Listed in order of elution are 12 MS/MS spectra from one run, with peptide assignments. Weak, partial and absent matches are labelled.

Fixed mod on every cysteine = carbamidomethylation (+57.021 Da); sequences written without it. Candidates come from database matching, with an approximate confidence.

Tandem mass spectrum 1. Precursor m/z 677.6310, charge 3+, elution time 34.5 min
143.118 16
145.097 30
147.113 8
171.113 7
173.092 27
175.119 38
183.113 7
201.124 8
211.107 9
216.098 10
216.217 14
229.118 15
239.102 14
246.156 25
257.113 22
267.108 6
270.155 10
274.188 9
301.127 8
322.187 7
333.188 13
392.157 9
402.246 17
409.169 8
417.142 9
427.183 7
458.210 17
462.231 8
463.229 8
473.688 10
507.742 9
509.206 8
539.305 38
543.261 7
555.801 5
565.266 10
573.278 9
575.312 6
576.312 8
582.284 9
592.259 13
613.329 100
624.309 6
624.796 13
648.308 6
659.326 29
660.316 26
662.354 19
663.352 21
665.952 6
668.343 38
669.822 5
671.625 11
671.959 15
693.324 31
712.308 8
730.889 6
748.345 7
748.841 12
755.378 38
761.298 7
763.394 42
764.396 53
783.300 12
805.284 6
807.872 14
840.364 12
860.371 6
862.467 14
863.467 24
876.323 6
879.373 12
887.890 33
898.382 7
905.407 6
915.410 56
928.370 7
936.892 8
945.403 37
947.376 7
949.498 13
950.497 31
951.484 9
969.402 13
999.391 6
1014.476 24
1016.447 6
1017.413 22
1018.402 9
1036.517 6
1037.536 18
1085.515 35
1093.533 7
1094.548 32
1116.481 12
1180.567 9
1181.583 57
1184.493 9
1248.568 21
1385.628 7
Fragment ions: 143.118 internal AV-CO, 171.113 internal AV, 175.119 y1, 229.118 a2, 239.102 b2-H2O, 257.113 b2, 267.108 internal EH, 270.155 y4++, 274.188 y2, 301.127 internal HY, 392.157 b6++, 402.246 y3, 417.142 b3, 458.210 y7++, 473.688 b7++, 507.742 y8++, 509.206 b8++, 539.305 y4, 543.261 y9++, 592.259 y14+++, 624.796 y10++, 668.343 y5, 671.625 prec-H2O+++, 671.959 prec-NH3+++, 693.324 y11++, 748.345 y12-H2O++, 748.841 y12-NH3++, 755.378 y6, 783.300 b6, 807.872 y13++, 879.373 y14-NH3++, 887.890 y14++, 898.382 y7-NH3, 915.410 y7, 928.370 b7-H2O, 936.892 y15-NH3++, 945.403 y15++, 999.391 b8-H2O, 1014.476 y8, 1017.413 b8, 1085.515 y9, 1116.481 b9, 1248.568 y10, 1385.628 y11
Sequences that fit:
1) [+42.0106]-VDCTQHYAVCSEHQVR	moderate
Observed mass: 2029.871 Da

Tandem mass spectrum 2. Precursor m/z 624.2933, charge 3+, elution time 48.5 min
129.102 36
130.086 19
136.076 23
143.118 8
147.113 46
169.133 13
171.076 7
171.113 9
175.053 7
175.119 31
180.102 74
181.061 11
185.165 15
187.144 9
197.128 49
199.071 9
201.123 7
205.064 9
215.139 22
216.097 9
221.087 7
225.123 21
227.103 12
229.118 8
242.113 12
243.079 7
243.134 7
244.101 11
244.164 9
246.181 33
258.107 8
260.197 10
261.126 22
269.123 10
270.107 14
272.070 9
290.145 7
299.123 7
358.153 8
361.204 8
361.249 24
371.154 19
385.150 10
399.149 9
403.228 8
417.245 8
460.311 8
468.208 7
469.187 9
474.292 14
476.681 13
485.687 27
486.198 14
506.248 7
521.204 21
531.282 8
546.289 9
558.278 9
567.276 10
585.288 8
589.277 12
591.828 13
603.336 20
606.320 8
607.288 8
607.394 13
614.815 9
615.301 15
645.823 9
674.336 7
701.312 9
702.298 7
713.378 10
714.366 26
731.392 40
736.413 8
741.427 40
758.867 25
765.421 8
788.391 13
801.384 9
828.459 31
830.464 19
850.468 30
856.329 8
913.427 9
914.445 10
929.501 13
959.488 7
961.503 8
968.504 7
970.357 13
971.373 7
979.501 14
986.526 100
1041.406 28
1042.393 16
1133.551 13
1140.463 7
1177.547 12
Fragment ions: 129.102 y1-H2O, 130.086 y1-NH3, 147.113 y1, 175.053 a1, 246.181 y2, 272.070 b2-H2O, 361.204 y3, 385.150 b6++, 474.292 y4, 476.681 b8-H2O++, 485.687 b8++, 521.204 b9++, 603.336 y5, 713.378 y6-H2O, 714.366 y6-NH3, 731.392 y6, 830.464 y7, 856.329 b7, 970.357 b8, 1041.406 b9, 1140.463 b10
Sequences that fit:
1) [+42.0106]-CSVQHDSNAVQELDVK	high
Observed mass: 1869.858 Da

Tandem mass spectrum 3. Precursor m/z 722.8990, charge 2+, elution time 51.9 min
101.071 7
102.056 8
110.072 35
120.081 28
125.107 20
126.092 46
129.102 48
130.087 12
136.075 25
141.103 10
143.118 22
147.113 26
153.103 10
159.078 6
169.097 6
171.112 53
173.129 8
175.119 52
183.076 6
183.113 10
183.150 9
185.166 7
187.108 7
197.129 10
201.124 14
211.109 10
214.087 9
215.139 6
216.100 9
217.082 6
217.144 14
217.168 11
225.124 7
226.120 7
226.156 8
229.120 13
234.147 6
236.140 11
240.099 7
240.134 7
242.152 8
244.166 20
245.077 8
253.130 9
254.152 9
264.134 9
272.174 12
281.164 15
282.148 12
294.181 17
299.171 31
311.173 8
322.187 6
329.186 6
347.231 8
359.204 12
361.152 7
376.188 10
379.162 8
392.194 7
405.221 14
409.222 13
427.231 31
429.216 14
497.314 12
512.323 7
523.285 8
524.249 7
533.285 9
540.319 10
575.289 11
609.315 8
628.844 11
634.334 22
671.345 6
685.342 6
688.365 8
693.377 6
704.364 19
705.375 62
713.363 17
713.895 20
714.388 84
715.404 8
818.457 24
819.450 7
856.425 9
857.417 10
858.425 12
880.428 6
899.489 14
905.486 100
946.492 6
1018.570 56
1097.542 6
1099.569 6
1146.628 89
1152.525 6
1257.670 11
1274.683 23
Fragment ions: 101.071 immonium Q, 143.118 a1, 171.112 b1, 173.129 internal IS-CO, 175.119 y1, 183.113 internal IS-H2O, 201.124 internal IS, 281.164 b2-H2O, 282.148 b2-NH3, 299.171 b2, 361.152 internal TQM, 409.222 b3-H2O, 427.231 b3, 523.285 b4-NH3, 533.285 y4, 540.319 b4, 628.844 y11-H2O++, 634.334 y5, 705.375 y6, 713.895 prec-H2O++, 714.388 prec-NH3++, 818.457 y7, 905.486 y8, 1018.570 y9, 1146.628 y10, 1257.670 y11-NH3, 1274.683 y11
Sequences that fit:
1) [+42.0106]-KQQISLATQMVR	high
Observed mass: 1443.783 Da

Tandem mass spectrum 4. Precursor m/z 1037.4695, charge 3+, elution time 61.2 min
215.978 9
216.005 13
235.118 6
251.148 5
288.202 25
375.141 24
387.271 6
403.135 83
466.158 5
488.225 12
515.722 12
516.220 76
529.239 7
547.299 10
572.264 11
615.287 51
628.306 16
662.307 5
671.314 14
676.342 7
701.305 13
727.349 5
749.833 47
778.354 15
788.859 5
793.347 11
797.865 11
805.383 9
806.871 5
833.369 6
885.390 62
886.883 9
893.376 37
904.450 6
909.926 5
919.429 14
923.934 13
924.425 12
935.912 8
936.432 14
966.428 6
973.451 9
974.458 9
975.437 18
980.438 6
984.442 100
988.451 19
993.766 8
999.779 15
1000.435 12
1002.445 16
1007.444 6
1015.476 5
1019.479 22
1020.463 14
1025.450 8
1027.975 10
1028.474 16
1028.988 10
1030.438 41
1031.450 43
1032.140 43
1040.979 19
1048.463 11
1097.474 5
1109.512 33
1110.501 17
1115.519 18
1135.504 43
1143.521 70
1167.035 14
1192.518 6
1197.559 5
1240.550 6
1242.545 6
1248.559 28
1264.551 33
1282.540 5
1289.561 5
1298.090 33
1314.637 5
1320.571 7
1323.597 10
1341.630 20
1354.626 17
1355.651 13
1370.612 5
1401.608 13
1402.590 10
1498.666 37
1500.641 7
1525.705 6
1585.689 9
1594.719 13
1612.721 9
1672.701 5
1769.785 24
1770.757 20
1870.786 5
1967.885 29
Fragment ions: 235.118 internal PH, 251.148 internal HI, 288.202 y2, 375.141 a4, 387.271 y3, 403.135 b4, 488.225 a5, 515.722 b9++, 516.220 b5, 529.239 internal YDHL, 547.299 y4, 572.264 b10++, 615.287 b6, 662.307 b12-H2O++, 671.314 b12++, 676.342 y5, 701.305 y11++, 749.833 y12++, 778.354 b7, 793.347 y13++, 797.865 b15-H2O++, 805.383 y6, 806.871 b15++, 885.390 y15++, 893.376 b8, 919.429 y7, 923.934 b17++, 935.912 y16++, 975.437 y17-H2O++, 984.442 y17++, 988.451 b18++, 1002.445 a9, 1030.438 b9, 1031.450 prec-H2O+++, 1040.979 y18++, 1048.463 y8, 1109.512 y19++, 1115.519 a10, 1135.504 y9, 1143.521 b10, 1167.035 y20++, 1240.550 b11, 1248.559 y21++, 1264.551 y10, 1282.540 b23++, 1289.561 y22-NH3++, 1298.090 y22++, 1323.597 b12-H2O, 1341.630 b12, 1354.626 y23++, 1401.608 y11, 1498.666 y12, 1525.705 b14, 1585.689 y13, 1594.719 b15-H2O, 1612.721 b15, 1672.701 y14, 1769.785 y15, 1967.885 y17
Sequences that fit:
1) EGGHIVYDHLPTPSSPHESENEECVRI plus a sodium ion in place of a proton (+21.982 Da), site not determined	high
Observed mass: 3109.387 Da

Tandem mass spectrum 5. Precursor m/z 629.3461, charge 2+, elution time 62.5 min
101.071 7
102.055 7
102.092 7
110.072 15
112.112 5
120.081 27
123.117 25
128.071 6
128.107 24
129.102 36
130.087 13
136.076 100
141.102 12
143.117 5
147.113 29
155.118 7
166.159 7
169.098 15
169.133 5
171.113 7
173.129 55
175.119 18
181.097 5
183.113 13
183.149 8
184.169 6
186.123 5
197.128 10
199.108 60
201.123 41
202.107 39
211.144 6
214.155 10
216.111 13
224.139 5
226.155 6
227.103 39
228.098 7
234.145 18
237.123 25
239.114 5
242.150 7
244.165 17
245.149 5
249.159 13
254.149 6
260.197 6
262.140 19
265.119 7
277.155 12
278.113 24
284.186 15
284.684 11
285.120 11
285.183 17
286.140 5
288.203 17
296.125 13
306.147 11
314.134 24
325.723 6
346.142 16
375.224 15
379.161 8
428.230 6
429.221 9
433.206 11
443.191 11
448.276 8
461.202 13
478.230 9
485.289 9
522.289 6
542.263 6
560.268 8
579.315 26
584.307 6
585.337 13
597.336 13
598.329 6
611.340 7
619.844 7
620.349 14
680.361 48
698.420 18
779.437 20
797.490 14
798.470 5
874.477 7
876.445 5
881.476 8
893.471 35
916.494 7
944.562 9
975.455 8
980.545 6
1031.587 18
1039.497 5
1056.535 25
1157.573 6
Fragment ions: 102.055 immonium E, 110.072 immonium H, 120.081 immonium F, 128.071 a1, 129.102 y1-H2O, 130.087 y1-NH3, 147.113 y1, 199.108 a2, 227.103 b2, 234.145 y2, 286.140 a3, 296.125 b3-H2O, 306.147 internal ASF, 314.134 b3, 433.206 a4, 443.191 b4-H2O, 448.276 y4, 461.202 b4, 542.263 b5-H2O, 560.268 b5, 585.337 y5, 698.420 y6, 797.490 y7, 944.562 y8, 1031.587 y9
Sequences that fit:
1) [+26.0157]-EASFVLHTISK	high
Observed mass: 1256.678 Da

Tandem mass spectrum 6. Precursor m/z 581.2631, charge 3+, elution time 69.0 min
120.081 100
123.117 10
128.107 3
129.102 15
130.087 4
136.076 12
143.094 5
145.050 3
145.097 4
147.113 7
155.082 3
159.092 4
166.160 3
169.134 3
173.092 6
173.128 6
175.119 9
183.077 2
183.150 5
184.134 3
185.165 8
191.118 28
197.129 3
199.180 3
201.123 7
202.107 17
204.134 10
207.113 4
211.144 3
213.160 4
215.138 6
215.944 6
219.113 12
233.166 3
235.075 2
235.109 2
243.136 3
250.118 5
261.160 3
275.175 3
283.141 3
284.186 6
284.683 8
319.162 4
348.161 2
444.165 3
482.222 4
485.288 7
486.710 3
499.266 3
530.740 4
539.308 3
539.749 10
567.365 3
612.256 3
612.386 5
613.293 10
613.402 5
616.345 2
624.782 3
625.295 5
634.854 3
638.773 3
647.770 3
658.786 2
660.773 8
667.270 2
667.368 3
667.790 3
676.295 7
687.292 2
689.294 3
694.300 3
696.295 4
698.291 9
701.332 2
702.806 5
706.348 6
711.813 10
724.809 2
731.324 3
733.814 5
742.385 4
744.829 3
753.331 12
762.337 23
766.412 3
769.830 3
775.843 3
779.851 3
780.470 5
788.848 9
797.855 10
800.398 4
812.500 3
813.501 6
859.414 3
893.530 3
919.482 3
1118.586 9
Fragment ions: 120.081 immonium F, 129.102 y1-H2O, 130.087 y1-NH3, 136.076 immonium Y, 145.097 internal AT-CO, 147.113 y1, 155.082 internal AT-H2O, 173.092 internal AT, 191.118 a2, 204.134 y2, 219.113 b2, 233.166 internal IF-CO, 261.160 internal IF, 319.162 y3, 482.222 y4, 676.295 y12++, 702.806 y13-H2O++, 711.813 y13++, 753.331 y14-H2O++, 762.337 y14++, 788.848 y15-H2O++, 797.855 y15++
Sequences that fit:
1) FATASADGQIFIYDGK and a calcium ion in place of two protons (+37.947 Da), position not fixed by the fragments	high
Observed mass: 1740.767 Da

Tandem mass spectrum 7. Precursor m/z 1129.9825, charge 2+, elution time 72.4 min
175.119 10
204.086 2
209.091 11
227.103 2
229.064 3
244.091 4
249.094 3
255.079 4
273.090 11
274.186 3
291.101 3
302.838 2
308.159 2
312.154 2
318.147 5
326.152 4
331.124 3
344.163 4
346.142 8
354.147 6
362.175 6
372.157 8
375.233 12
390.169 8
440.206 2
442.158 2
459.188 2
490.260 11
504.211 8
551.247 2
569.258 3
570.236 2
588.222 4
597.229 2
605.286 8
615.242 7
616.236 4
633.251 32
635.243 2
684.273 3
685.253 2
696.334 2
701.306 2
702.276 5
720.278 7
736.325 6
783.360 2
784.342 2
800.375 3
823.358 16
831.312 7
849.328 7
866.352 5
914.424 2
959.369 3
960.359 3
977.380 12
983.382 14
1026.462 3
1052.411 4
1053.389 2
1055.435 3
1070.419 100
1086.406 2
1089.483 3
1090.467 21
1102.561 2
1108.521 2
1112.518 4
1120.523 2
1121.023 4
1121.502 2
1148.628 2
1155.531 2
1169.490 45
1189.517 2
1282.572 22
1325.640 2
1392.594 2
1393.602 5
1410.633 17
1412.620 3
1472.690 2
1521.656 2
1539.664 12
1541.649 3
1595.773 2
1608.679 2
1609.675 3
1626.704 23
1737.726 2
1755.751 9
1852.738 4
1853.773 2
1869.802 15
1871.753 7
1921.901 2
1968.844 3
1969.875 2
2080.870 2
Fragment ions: 175.119 y1, 227.103 b2-CH4SO, 244.091 internal NE, 273.090 b2-H2O, 274.186 y2, 291.101 b2, 331.124 internal NES, 362.175 a3, 372.157 b3-H2O, 375.233 y3, 390.169 b3, 490.260 y4, 504.211 b4, 569.258 b5-CH4SO, 605.286 y5, 615.242 b5-H2O, 633.251 b5, 702.276 b6-H2O, 720.278 b6, 736.325 y6, 823.358 y7, 831.312 b7-H2O, 849.328 b7, 959.369 b8-H2O, 960.359 b8-NH3, 977.380 b8, 983.382 y8, 1026.462 y18-H2O++, 1052.411 y9-H2O, 1053.389 y9-NH3, 1070.419 y9, 1090.467 b9, 1169.490 y10, 1282.572 y11, 1393.602 y12-NH3, 1410.633 y12, 1521.656 y13-H2O, 1539.664 y13, 1608.679 y14-H2O, 1609.675 y14-NH3, 1626.704 y14, 1737.726 y15-H2O, 1755.751 y15, 1852.738 y16-NH3, 1869.802 y16, 1968.844 y17
Sequences that fit:
1) [+42.0106]-M[+15.9949]TVNESEQLVSCSMDDTVR	low
Observed mass: 2257.950 Da

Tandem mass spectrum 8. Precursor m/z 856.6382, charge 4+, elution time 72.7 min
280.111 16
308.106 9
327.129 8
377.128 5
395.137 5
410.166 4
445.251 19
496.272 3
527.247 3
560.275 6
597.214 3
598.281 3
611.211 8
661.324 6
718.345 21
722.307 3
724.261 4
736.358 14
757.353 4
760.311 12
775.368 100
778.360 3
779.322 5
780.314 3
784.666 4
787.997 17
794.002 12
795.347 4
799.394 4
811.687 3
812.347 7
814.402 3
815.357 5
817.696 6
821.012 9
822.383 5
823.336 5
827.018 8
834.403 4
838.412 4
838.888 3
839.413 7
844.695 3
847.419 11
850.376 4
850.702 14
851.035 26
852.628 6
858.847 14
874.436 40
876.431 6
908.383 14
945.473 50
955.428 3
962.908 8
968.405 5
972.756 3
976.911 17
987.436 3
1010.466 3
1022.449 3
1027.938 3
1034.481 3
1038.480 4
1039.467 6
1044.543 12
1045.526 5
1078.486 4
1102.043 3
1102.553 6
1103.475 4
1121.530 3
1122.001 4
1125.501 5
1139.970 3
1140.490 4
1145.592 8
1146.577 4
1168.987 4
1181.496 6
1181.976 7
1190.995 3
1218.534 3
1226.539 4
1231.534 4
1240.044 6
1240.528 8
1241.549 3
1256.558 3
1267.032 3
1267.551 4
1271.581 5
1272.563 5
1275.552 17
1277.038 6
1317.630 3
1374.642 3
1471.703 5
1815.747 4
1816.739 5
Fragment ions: 280.111 a2, 308.106 b2, 327.129 internal DNP, 377.128 b3-H2O, 395.137 b3, 445.251 y4, 496.272 internal PEVVA, 527.247 internal PGGDTV, 560.275 y5, 661.324 y6, 718.345 y7, 736.358 y16++, 757.353 y8-H2O, 775.368 y8, 874.436 y9, 945.473 y10, 968.405 b17-NH3++, 976.911 b17++, 1010.466 y30+++, 1039.467 y31+++, 1044.543 y11, 1102.043 y23++, 1102.553 y23++ isotope, 1139.970 b21++, 1145.592 y12, 1181.496 b22-H2O++, 1181.976 b22-NH3++, 1231.534 b23-NH3++, 1240.044 b23++, 1267.032 b24-NH3++, 1275.552 b24++, 1317.630 y14, 1374.642 y15, 1471.703 y16, 1815.747 b16, 1816.739 b16 isotope
Sequences that fit:
1) CFSIDNPGYEPEVVAVHPGGDTVAVGGTDGNVR with a potassium ion in place of a proton (+37.956 Da) (unlocalised)	high
Observed mass: 3422.524 Da

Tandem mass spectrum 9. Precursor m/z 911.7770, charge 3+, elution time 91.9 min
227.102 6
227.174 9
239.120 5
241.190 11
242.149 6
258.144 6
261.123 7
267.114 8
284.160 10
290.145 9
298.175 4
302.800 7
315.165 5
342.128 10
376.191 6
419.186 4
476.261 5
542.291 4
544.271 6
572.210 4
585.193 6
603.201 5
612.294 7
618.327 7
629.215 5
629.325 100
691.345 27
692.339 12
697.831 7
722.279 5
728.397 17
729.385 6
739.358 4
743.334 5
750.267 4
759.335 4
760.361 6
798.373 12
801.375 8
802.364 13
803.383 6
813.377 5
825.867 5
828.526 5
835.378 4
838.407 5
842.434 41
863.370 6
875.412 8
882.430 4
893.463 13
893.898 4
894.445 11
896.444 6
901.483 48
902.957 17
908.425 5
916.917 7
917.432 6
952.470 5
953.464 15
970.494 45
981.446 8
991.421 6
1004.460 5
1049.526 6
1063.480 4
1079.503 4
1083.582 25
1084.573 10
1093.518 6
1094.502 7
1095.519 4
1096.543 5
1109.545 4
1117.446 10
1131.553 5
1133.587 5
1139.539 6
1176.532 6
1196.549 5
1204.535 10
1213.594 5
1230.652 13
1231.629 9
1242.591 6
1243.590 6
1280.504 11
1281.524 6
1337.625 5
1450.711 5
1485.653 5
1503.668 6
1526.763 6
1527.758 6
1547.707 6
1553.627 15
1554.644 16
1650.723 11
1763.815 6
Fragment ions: 227.102 internal PE, 242.149 internal IQ, 261.123 internal PY, 284.160 b2, 290.145 y2, 315.165 y5++, 342.128 internal PED, 419.186 y3, 542.291 y9++, 544.271 b4, 612.294 y5-NH3, 618.327 internal PYFPI, 629.325 y5, 691.345 b5, 728.397 y6, 743.334 b12-H2O++, 825.867 b13++, 842.434 y7, 882.430 b14++, 901.483 b7, 908.425 y15-NH3++, 916.917 y15++, 952.470 y8-H2O, 953.464 y8-NH3, 970.494 y8, 1083.582 y9, 1095.519 y18++, 1109.545 b9-H2O, 1213.594 b20-H2O++, 1230.652 y10, 1242.591 b10, 1243.590 b10 isotope, 1485.653 b12-H2O, 1503.668 b12, 1650.723 b13, 1763.815 b14
Sequences that fit:
1) [+26.0157]-EKPYFPIPEDCTFIQNVPLEDR	low
Observed mass: 2732.309 Da

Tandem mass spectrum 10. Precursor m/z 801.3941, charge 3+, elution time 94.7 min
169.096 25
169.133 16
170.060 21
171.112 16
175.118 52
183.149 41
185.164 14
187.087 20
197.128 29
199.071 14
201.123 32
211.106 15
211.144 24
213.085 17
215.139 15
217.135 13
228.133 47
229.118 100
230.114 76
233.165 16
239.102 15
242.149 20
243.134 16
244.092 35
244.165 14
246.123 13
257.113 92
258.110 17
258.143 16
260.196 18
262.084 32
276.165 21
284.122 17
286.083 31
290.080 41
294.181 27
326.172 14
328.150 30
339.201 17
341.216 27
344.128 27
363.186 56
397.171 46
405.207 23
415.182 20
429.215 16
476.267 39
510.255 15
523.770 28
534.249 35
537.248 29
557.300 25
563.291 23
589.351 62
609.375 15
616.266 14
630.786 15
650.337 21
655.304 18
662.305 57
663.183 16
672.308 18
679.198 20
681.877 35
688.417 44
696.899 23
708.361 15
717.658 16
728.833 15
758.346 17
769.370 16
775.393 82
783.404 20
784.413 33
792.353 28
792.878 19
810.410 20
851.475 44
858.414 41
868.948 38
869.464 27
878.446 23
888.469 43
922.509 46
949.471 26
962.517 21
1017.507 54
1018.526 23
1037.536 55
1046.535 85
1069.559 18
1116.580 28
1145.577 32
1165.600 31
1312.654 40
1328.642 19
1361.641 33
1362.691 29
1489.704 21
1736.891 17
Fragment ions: 175.118 y1, 229.118 a2, 239.102 b2-H2O, 257.113 b2, 258.143 internal VAS, 276.165 y2, 328.150 b3, 397.171 b4-H2O, 405.207 y3, 415.182 b4, 510.255 b5-H2O, 534.249 y4, 662.305 y5, 672.308 b7, 775.393 y6, 888.469 y7, 1017.507 y8, 1145.577 y9, 1361.641 y11, 1489.704 y12
Sequences that fit:
1) [+42.0106]-DVASLGSQLQDTQELLQEETR	high
Observed mass: 2401.160 Da

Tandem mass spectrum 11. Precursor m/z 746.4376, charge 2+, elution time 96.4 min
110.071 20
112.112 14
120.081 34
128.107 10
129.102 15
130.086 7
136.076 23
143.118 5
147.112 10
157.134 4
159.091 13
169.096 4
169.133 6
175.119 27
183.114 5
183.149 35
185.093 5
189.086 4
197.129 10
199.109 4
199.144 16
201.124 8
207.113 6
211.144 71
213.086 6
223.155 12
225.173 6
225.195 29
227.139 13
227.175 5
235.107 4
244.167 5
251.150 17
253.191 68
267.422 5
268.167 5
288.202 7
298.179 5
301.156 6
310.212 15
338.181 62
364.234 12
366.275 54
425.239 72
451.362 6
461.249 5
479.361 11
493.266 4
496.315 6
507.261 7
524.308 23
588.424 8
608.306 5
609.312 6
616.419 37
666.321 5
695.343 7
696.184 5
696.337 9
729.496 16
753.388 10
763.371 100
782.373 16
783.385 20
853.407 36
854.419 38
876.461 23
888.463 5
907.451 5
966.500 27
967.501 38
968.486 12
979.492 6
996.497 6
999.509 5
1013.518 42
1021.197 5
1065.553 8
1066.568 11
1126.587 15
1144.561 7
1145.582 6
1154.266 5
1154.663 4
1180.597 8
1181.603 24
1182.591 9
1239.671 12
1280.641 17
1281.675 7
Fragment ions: 110.071 immonium H, 112.112 a1, 136.076 immonium Y, 175.119 y1, 225.195 a2, 253.191 b2, 268.167 internal LPG, 338.181 y2, 364.234 internal LIH, 366.275 b3, 451.362 a4, 479.361 b4, 507.261 y9++, 588.424 a5, 616.419 b5, 666.321 y6, 729.496 b6, 763.371 y7, 876.461 y8, 996.497 y9-NH3, 1013.518 y9, 1126.587 y10, 1239.671 y11
Sequences that fit:
1) [+26.0157]-LLLIHLPGGVDYR	high
Observed mass: 1490.861 Da

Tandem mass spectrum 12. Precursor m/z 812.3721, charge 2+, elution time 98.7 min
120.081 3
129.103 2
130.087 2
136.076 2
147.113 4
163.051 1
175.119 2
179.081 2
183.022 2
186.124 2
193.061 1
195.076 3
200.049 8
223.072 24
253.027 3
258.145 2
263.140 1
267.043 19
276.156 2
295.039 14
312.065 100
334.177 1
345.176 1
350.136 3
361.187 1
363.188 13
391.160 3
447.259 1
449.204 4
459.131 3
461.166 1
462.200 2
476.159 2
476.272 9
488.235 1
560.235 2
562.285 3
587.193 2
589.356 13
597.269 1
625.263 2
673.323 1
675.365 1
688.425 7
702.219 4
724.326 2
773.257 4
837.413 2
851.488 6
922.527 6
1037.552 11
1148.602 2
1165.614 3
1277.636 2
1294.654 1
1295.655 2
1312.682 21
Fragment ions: 120.081 immonium F, 129.103 y1-H2O, 130.087 y1-NH3, 136.076 immonium Y, 147.113 y1, 258.145 y2-H2O, 263.140 internal YV, 276.156 y2, 312.065 b2, 334.177 internal AYV, 345.176 y3-H2O, 350.136 internal DAY, 363.188 y3, 391.160 internal FQD, 447.259 internal AYVL, 449.204 internal DAYV, 459.131 b3, 462.200 internal FQDA, 476.272 y4, 587.193 b4, 589.356 y5, 688.425 y6, 702.219 b5, 773.257 b6, 851.488 y7, 922.527 y8, 1037.552 y9, 1165.614 y10, 1295.655 y11-NH3, 1312.682 y11
Sequences that fit:
1) CEFQDAYVLLSEK and a sodium ion in place of a proton (+21.982 Da), position not fixed by the fragments	high
Observed mass: 1622.730 Da

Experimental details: The sample was obtained from Mus musculus. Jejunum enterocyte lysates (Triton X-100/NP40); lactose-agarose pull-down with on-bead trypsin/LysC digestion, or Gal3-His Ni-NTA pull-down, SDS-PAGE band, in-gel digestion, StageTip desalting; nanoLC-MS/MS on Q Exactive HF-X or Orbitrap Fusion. Sample conditions: strain: C57BL/6; material: jejunum enterocytes. Protein digestion was performed with trypsin. Note that fragmentation was by HCD.